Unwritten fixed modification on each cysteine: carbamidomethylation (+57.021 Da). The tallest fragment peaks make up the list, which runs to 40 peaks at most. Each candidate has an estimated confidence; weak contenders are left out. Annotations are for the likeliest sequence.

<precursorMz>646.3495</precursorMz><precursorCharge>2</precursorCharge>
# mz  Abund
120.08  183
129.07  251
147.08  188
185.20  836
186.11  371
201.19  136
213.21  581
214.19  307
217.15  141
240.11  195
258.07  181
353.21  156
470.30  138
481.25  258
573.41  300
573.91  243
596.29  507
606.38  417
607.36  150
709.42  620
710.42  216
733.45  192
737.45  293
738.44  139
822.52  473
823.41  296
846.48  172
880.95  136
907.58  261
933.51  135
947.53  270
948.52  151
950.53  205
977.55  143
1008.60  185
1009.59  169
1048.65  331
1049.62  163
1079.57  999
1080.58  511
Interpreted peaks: y1-H2O (129.07), y1 (147.08), a2 (185.20), b2 (213.21), b4 (470.30), y4 (481.25), y5 (596.29), y6 (709.42), y6 13C (710.42), y7 (822.52), y7 13C (823.41), b8-H2O (907.58), y8-NH3 (933.51), y8 (950.53), y9 (1079.57), y9 13C (1080.58)
Matches: {"LVEQIIDNGYK": "99%"}
PTMs: none; Share of listed intensity explained: 56%; Bonds covered: 7 of 10; Source protein: Glutamyl-tRNA(Gln) amidotransferase subunit D (gatD, A9A139); Species: Nitrosopumilus maritimus; Observed mass: 1290.684 Da

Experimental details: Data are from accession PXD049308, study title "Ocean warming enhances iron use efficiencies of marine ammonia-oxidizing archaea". This one is from Nitrosopumilus maritimus SCM1. Mid-exponential cells; proteins extracted by modified bead-beating method, trypsin digested; LC-MS/MS on Dionex nanoLC coupled to Thermo Orbitrap Fusion. The sample: strain: SCM1; material: whole cells; medium: trace metal clean medium with 1 mM ammonia. Enzyme used for proteolysis: trypsin. Spectra were acquired on Orbitrap Fusion. Fragment tolerance: 0.5 m/z.